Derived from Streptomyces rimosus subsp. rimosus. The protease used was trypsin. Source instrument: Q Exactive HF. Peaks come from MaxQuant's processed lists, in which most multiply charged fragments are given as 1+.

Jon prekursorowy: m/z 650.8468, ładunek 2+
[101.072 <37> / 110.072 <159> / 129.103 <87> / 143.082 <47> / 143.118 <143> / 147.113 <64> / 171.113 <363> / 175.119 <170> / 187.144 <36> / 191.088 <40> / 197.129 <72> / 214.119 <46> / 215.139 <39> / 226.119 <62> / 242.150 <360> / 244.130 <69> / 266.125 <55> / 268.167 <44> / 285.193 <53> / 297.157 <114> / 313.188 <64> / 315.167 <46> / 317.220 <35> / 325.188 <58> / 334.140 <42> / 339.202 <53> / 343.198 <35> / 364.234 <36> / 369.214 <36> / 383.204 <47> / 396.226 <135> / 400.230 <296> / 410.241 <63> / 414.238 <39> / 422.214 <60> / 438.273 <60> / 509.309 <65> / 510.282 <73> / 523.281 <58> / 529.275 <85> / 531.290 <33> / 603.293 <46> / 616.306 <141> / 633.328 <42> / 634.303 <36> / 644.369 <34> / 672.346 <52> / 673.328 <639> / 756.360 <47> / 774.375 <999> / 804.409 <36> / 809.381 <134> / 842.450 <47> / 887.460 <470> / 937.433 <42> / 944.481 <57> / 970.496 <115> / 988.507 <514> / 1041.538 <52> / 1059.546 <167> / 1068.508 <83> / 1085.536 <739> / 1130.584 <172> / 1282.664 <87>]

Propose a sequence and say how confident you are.
VAAATLTGSEPAGR
How sure: 99%

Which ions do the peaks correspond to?
143.082 [AA internal] | 143.118 [a2] | 171.113 [b2] | 175.119 [y1] | 187.144 [TL-CO internal] | 197.129 [TL-H2O internal] | 214.119 [AAA internal] | 215.139 [TL internal] | 226.119 [PAG internal] | 242.150 [b3] | 244.130 [AAT internal] | 285.193 [a4] | 313.188 [b4] | 315.167 [AAAT internal] | 383.204 [y4-NH3] | 396.226 [b5-H2O] | 400.230 [y4] | 414.238 [b5] | 509.309 [b6-H2O] | 529.275 [y5] | 616.306 [y6] | 673.328 [y7] | 756.360 [y8-H2O] | 774.375 [y8] | 887.460 [y9] | 970.496 [y10-H2O] | 988.507 [y10] | 1041.538 [y11-H2O] | 1059.546 [y11] | 1130.584 [y12]

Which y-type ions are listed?
y1, y4, y5, y6, y7, y8, y9, y10, y11 and y12.

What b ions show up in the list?
b2, b3, b4 and b5.